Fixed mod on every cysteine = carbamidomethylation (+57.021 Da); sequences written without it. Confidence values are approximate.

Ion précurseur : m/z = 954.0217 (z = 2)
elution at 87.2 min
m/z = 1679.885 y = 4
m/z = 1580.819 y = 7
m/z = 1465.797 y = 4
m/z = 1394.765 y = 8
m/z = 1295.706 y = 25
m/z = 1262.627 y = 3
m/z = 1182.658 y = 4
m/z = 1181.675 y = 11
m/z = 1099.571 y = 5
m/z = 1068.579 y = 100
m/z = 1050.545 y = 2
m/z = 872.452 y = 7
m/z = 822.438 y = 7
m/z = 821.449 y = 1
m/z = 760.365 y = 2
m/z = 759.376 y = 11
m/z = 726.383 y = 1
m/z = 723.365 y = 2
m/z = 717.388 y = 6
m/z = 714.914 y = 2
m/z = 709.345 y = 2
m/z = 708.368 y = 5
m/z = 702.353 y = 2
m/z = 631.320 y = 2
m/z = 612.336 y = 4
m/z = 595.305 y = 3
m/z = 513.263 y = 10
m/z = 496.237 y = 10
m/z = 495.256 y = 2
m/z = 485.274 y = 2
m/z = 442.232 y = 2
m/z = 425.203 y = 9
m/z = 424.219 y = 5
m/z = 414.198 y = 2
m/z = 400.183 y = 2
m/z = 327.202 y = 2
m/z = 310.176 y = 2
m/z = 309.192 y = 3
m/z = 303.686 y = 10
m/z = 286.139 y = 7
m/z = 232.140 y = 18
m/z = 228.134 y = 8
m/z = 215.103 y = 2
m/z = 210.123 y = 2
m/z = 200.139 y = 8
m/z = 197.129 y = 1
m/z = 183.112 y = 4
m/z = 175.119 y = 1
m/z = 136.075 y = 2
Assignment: QVVDAVNIPVIGAGGVADGR (very strong, 99%)
Mods: none
Monoisotopic mass: 1906.0272 Da
Error: +0.9 ppm
Backbone bonds with an ion: 13 of 19
Source protein: Probable nitronate monooxygenase (fabK, A0AAX1K2D7)
Residues whose order the peaks leave open: Q1-V2, P9-V10, G14-D18
Ion assignments: y1 +R at 175.119; y2 +G at 232.140; y7 at 631.320; y8 +A at 702.353; y9 +G at 759.376; y10 +I at 872.452; y12 +PV at 1068.579; y13 +I at 1181.675; y14 +N at 1295.706; y15 +V at 1394.765; y16 +A at 1465.797; y17 +D at 1580.819; y18 +V at 1679.885; b2 +QV at 228.134; b3 +V at 327.202; b4 +D at 442.232; b5 +A at 513.263; b6 +V at 612.336; b7 +N at 726.383; b2-H2O at 210.123; b3-H2O at 309.192; b3-NH3 at 310.176; b4-H2O at 424.219; b4-NH3 at 425.203; b5-H2O at 495.256; b5-NH3 at 496.237; b6-NH3 at 595.305; b7-H2O at 708.368; b7-NH3 at 709.345; b8-H2O at 821.449; b8-NH3 at 822.438; a2 at 200.139; a5 at 485.274; internal-PV at 197.129; internal-VD at 215.103; internal-VDA at 286.139; internal-DAVN at 400.183

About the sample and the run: Sample organism: Streptococcus mutans serotype C. Cleaved with trypsin. MS instrument: Q Exactive HF.